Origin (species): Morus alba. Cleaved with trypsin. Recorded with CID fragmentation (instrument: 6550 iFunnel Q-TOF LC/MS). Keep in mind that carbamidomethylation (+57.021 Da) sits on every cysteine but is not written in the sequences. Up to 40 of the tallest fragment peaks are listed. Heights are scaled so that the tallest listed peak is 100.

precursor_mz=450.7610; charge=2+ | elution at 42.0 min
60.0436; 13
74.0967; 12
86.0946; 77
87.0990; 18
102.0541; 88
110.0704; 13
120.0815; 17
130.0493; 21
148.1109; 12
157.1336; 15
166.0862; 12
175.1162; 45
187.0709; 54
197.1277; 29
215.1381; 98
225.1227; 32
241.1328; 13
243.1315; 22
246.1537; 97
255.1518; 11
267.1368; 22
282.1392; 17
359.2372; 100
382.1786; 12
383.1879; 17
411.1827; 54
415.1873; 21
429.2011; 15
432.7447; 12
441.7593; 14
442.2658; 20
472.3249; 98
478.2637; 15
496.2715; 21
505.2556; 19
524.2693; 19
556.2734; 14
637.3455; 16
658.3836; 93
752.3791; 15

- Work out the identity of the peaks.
  y1 +R (175.1162), y2 +A (246.1537), y3 +I (359.2372), y4 +L (472.3249), y6 +GE (658.3836), b2 +EI (243.1315), b2-H2O (225.1227), b3-H2O (282.1392), b4-H2O (411.1827), b5-H2O (524.2693), b6-H2O (637.3455), a1 (102.0541), a2 (215.1381), int. GE (187.0709), immonium L/I (86.0946), immonium L/I isotope (87.0990)

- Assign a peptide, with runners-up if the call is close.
  EIGELIAR
Confidence: 99%